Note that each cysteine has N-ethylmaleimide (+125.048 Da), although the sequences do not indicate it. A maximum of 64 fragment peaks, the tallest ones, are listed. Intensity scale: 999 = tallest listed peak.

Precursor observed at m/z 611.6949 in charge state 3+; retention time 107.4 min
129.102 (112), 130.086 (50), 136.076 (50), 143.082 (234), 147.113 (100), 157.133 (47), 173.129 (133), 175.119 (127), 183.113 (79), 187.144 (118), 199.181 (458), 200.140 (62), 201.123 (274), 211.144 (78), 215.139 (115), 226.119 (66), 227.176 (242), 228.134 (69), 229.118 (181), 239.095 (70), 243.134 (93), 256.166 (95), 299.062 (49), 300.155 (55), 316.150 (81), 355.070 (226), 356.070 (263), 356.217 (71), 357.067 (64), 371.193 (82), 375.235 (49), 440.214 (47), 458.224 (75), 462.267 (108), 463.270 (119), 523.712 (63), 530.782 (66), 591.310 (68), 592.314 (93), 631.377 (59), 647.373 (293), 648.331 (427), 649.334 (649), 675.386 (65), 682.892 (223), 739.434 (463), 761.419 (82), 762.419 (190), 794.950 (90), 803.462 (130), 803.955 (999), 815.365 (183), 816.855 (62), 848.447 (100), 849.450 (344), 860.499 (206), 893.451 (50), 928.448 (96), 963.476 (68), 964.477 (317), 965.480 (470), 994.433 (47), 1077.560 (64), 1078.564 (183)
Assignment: LLELAPRPDVAQQVRK
Conf.: 90%
Modified residues: none; Chemical formula: C81H141N25O23; Monoisotopic mass: 1832.0632 Da; Share of listed intensity explained: 32%; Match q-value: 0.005; Organism: Drosophila melanogaster; Precursor neutral mass: 1832.063 Da; Stretches of unproven order: P6-R15
Matched peaks: [(129.102, "y(1)-18"), (130.086, "y(1)-17"), (147.113, "y(1)"), (199.181, "a(2)"), (227.176, "b(2)"), (356.217, "b(3)"), (647.373, "y(11)^2"), (682.892, "y(12)^2"), (739.434, "y(13)^2"), (794.950, "y(14)-18^2"), (803.955, "y(14)^2"), (860.499, "y(15)^2")]

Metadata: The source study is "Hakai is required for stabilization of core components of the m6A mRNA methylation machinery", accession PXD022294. organism=Drosophila melanogaster. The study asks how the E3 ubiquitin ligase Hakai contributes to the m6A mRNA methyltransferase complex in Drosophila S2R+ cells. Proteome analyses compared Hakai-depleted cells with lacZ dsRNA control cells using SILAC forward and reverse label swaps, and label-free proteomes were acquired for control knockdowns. The sample: strain: S2R+; material: cells; genotype: control knockdown (lacZ dsRNA). Digest: trypsin. Peptides were fragmented with HCD and the spectra were recorded on Q Exactive Plus.